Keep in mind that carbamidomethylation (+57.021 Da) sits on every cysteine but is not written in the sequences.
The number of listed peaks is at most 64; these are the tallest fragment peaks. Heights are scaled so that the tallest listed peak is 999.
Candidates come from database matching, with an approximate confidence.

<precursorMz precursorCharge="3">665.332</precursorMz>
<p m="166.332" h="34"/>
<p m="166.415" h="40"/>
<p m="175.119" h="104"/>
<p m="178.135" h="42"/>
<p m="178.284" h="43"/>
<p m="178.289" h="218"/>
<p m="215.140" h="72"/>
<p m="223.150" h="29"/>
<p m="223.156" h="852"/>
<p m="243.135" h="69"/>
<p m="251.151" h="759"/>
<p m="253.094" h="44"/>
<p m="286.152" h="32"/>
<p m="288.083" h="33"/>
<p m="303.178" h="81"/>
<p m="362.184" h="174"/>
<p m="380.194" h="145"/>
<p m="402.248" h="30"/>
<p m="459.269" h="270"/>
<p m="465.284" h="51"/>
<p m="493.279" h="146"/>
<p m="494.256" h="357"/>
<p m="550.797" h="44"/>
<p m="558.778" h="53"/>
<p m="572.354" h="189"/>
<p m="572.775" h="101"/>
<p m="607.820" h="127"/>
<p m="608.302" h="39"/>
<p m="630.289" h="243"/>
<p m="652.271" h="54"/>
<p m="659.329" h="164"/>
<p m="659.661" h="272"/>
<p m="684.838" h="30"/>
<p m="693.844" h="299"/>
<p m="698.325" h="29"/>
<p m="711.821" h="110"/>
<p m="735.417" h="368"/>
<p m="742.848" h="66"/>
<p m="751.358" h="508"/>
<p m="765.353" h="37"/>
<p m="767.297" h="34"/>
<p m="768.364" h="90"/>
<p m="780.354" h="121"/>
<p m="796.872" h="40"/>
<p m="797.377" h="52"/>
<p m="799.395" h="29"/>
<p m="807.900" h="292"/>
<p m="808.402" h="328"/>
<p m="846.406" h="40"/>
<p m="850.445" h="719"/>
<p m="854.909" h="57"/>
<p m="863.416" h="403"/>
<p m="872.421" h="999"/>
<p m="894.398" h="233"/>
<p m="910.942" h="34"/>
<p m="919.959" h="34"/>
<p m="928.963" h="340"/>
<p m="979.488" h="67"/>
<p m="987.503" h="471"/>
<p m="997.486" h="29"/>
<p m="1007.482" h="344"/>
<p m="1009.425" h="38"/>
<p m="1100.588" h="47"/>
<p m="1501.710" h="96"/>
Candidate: HIEIN[Deamidated]GDNLHDYLGVQR
Confidence: secure, 99%
Formula: C86H132N26O29; Matched intensity: 93%; Bonds covered: 15 of 16; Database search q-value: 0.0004; Source protein: Lon protease (lon, P0A9M0); Position in protein: 567-583; Species: Escherichia coli; Precursor neutral mass: 1992.974 Da; Residues whose order the peaks leave open: G6-D7
Annotated peaks:
y1	175.119
int IE-CO	215.140
a2	223.156
int IE	243.135
b2	251.151
int HD	253.094
y2-NH3	286.152
int N[Deamidated]GD	288.083
y2	303.178
b3-H2O	362.184
b3	380.194
y3	402.248
y4	459.269
a4	465.284
b4	493.279
y8(2+)	494.256
y9(2+)	550.797
y5	572.354
b10(2+)	572.775
y10(2+)	607.820
b5	608.302
b11(2+)	630.289
precursor-H2O(3+)	659.329
precursor-NH3(3+)	659.661
y12-H2O(2+)	684.838
y12(2+)	693.844
b12(2+)	711.821
y6	735.417
y13-NH3(2+)	742.848
y13(2+)	751.358
b13(2+)	768.364
b7	780.354
b14(2+)	796.872
b14(2+) isotope	797.377
y14(2+)	807.900
y14(2+) isotope	808.402
b15(2+)	846.406
y7	850.445
y15-H2O(2+)	863.416
y15(2+)	872.421
b8	894.398
y16-H2O(2+)	919.959
y16(2+)	928.963
a9	979.488
y8	987.503
b9	1007.482
y9	1100.588
y13	1501.710

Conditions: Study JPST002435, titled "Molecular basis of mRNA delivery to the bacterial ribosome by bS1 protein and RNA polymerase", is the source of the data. The sample derives from Escherichia coli. Experimental condition: fraction: peptide SEC fraction 10. Proteins were proteolysed with trypsin. The instrument was Orbitrap Fusion Lumos, and the fragmentation method was HCD.